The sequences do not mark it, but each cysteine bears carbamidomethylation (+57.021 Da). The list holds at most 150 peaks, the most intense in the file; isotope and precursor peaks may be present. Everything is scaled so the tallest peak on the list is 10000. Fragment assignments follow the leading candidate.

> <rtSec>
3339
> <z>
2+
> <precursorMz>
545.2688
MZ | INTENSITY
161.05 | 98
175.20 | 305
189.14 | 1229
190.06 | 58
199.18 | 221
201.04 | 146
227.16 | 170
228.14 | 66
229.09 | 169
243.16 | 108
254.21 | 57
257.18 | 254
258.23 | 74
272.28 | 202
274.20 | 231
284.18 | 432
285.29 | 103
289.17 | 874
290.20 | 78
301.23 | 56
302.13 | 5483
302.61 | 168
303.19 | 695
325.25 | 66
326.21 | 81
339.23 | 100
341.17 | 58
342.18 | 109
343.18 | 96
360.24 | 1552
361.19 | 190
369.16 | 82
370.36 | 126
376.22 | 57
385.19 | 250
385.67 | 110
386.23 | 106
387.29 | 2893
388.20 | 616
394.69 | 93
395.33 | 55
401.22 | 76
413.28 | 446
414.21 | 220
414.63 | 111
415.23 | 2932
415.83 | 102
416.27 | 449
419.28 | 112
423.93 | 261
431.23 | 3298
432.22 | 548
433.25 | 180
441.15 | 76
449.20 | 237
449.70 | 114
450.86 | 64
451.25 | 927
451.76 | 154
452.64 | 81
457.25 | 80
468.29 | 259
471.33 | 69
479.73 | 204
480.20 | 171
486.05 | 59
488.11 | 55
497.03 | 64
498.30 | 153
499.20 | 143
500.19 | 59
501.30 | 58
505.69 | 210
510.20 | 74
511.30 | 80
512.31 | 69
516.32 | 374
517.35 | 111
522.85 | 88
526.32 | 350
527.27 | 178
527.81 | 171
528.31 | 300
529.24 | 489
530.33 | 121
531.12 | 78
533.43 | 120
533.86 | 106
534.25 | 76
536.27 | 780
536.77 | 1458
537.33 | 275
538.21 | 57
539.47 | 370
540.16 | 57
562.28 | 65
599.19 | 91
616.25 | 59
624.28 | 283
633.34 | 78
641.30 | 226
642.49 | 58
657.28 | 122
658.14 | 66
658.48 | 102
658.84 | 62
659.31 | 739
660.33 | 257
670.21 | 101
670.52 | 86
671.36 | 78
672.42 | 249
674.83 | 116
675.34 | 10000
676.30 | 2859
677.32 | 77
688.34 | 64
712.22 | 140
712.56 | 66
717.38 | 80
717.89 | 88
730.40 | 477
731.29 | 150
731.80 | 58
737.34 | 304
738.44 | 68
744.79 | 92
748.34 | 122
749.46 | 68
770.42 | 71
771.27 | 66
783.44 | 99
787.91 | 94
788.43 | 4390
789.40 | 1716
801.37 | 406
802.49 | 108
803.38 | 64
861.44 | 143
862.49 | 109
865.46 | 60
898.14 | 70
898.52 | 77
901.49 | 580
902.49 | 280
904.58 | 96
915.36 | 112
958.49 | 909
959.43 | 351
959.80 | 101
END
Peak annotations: y6 (675.34); b3 (302.13); y7 (788.43); y4 (431.23); b4 (415.23); a4 (387.29); y6 iso1 (676.30); y7 iso1 (789.40); y3 (360.24); b2 (189.14); y8^2 (451.25); y9 (958.49); y2 (289.17); p-H2O^2 (536.27); b6 (659.31); y8 (901.49); y4 iso1 (432.22); y5-NH3 (529.24); b7 (730.40); y4-H2O (413.28); b3-H2O (284.18); b8 (801.37); a5 (516.32); y9 iso1 (959.43); b5-H2O (526.32); y1 (175.20); y5-H2O (528.31); y8 iso1 (902.49); b6 iso1 (660.33); a3 (274.20); b6-H2O (641.30); y9^2 (479.73); y3 iso1 (361.19); b7 iso1 (731.29); y5-NH3 iso1 (530.33); b8 iso1 (802.49); b6-H2O iso1 (642.49)
Peptide call: MGLIEDAANR - 0.99
Modified residues: none | Molecular formula: C44H76N14O16S | Precursor mass error: -4.9 ppm | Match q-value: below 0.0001 | Species: Prymnesium parvum | Precursor neutral mass: 1088.523 Da | Residues whose order the peaks leave open: E5-D6

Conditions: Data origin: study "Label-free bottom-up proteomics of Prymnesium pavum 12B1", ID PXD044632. The biological material was derived from Prymnesium parvum. Cleaved with trypsin. The mass spectrometer used was Orbitrap Fusion, with CID as the fragmentation method. Fragment m/z values are accurate only to about 0.5.